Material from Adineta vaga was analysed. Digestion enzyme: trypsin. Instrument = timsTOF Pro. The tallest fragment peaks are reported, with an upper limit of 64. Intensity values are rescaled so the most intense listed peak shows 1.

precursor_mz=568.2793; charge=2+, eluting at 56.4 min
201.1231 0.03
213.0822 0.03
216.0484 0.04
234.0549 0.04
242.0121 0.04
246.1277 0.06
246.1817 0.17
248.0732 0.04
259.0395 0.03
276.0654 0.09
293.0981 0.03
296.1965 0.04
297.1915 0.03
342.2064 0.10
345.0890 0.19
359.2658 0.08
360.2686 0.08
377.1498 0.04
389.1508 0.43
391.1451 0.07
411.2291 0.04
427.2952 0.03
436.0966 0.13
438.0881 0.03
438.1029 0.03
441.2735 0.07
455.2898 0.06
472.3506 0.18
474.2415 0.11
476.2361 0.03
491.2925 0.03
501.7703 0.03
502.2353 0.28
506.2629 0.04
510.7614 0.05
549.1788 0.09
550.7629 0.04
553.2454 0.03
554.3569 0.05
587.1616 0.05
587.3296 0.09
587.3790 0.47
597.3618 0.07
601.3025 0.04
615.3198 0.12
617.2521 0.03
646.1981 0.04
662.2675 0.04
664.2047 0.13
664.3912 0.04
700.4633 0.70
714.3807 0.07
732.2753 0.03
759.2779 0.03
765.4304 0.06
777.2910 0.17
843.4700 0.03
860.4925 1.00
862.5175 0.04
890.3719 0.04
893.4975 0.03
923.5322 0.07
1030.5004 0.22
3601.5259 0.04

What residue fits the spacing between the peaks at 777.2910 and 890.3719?
Gap: 113.0809 | Match: leucine or isoleucine (L/I) | Residue mass: 113.0841

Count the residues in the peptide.
Its length is 9 residues.

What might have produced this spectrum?
- DC[Carbamidomethyl]C[Carbamidomethyl]LDLIVK (firm, 99%)

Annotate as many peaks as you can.
246.1817 is y2, 248.0732 is a2, 276.0654 is b2, 359.2658 is y3, 389.1508 is internal-C[Carbamidomethyl]LD, 436.0966 is b3, 441.2735 is internal-DLIV, 455.2898 is internal-LDLI, 472.3506 is y4, 502.2353 is internal-C[Carbamidomethyl]LDL, 510.7614 is y8++, 549.1788 is b4, 587.3790 is y5, 646.1981 is b5-H2O, 664.2047 is b5, 700.4633 is y6, 759.2779 is b6-H2O, 777.2910 is b6, 843.4700 is y7-NH3, 860.4925 is y7, 890.3719 is b7

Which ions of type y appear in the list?
y2, y3, y4, y5, y6, y7 and y8.

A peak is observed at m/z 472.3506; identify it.
At m/z 472.3506: y4, corresponding to the last 4 residues (LIVK), charge 1+.